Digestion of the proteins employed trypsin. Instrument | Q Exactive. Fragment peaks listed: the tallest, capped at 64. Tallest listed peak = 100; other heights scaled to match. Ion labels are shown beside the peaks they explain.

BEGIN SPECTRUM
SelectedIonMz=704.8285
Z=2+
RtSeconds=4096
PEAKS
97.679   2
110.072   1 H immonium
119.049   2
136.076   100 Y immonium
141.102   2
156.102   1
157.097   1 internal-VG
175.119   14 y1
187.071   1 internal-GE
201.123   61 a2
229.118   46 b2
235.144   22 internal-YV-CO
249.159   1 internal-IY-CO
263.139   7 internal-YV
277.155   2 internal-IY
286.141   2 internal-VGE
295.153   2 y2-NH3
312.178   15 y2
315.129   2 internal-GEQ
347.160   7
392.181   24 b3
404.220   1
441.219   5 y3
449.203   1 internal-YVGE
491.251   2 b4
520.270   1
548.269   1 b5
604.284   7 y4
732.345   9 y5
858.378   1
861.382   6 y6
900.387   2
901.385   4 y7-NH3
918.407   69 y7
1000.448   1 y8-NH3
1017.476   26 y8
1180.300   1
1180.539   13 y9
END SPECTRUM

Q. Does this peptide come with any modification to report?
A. The answer is no.

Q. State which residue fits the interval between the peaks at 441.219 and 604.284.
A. Peak-to-peak difference 163.065; matches tyrosine (Y), residue mass 163.063.

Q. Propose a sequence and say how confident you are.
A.
- DIYVGEQYEHR	near certain

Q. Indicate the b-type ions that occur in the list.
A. b2, b3, b4 and b5.

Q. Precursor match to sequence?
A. m/z (calc) = 704.8282; error = +0.4 ppm.

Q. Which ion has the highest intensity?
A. For m/z 136.076, the assignment is Y immonium: the immonium ion of tyrosine.

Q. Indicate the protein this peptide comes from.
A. pyruvate dehydrogenase (acetyl-transferring) (LtaPh_1813400, A0A640KF87, Leishmania tarentolae), residues 358 to 368; the same sequence is also encoded elsewhere (other genes: 2).